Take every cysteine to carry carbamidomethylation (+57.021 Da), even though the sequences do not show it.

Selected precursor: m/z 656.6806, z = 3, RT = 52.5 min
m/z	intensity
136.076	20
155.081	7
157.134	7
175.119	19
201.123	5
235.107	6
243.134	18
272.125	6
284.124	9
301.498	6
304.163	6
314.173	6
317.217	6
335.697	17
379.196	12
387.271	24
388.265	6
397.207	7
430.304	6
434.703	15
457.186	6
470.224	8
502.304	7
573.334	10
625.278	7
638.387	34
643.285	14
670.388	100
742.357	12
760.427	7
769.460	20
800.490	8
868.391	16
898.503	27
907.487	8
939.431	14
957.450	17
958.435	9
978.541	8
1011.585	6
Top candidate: M(+15.99)THASVVGSALEVPADLVR (prob. 0.99)
Chemical formula: C84H142N24O28S | Mass error: +2.7 ppm | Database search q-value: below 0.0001 | From protein: Cystathionine gamma-synthase (OGH68_23175, A0ABY6ID04) | Protein positions: 346-364 | Neutral mass: 1967.020 Da | Order not fixed by the main ion series: M1-A4, S5-V6, G8-A10, L17-V18
Matched peaks:
175.119	y1
387.271	y3
502.304	y4
573.334	y5
670.388	y6
335.697	y6^2
769.460	y7
898.503	y8
1011.585	y9
457.186	b4
643.285	b6
742.357	b7
957.450	b10
625.278	b6-H2O
868.391	b9-H2O
434.703	b9-H2O^2
939.431	b10-H2O
470.224	b10-H2O^2
243.134	internal-LE
284.124	internal-PAD
314.173	internal-ALE
397.207	internal-EVPA

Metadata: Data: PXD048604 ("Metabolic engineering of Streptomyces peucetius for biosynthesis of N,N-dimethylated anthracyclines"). Organism(s): Streptomyces peucetius subsp. caesius. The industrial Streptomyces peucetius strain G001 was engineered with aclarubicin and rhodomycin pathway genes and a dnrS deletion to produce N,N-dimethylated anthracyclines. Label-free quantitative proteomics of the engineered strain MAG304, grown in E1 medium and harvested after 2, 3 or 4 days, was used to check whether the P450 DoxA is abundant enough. The digesting enzyme was trypsin. Precursors were fragmented using HCD; instrument: Q Exactive HF.